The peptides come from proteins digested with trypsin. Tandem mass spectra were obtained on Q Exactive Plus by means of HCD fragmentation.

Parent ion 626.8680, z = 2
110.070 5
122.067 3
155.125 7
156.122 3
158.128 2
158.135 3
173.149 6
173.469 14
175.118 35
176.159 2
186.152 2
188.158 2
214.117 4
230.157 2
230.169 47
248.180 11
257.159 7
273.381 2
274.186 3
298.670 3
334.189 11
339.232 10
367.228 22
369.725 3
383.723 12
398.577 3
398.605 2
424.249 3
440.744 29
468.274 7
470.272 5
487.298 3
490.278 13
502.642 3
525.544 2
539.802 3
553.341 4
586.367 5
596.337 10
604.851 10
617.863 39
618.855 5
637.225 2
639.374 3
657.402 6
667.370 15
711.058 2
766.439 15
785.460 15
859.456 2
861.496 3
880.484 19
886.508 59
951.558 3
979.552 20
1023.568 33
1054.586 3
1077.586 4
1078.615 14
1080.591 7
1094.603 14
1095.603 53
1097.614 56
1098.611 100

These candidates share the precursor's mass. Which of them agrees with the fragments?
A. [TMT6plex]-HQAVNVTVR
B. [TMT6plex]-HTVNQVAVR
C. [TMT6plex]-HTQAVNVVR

C, namely [TMT6plex]-HTQAVNVVR.

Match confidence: 99%
Fragment assignments:
| m/z | ion |
|---|---|
| 110.070 | imm(H) |
| 175.118 | y(1)+ |
| 214.117 | internal VN |
| 230.169 | tag ion |
| 257.159 | y(2)-NH3+ |
| 274.186 | y(2)+ |
| 334.189 | b(4)++ |
| 339.232 | a(1)+ |
| 367.228 | b(1)+ |
| 383.723 | b(5)++ |
| 440.744 | b(6)++ |
| 468.274 | b(2)+ |
| 470.272 | y(4)-NH3+ |
| 487.298 | y(4)+ |
| 490.278 | b(7)++ |
| 586.367 | y(5)+ |
| 596.337 | b(3)+ |
| 617.863 | precursor-H2O++ |
| 639.374 | a(4)+ |
| 657.402 | y(6)+ |
| 667.370 | b(4)+ |
| 766.439 | b(5)+ |
| 785.460 | y(7)+ |
| 880.484 | b(6)+ |
| 886.508 | y(8)+ |
| 951.558 | a(7)+ |
| 979.552 | b(7)+ |
| 1078.615 | b(8)+ |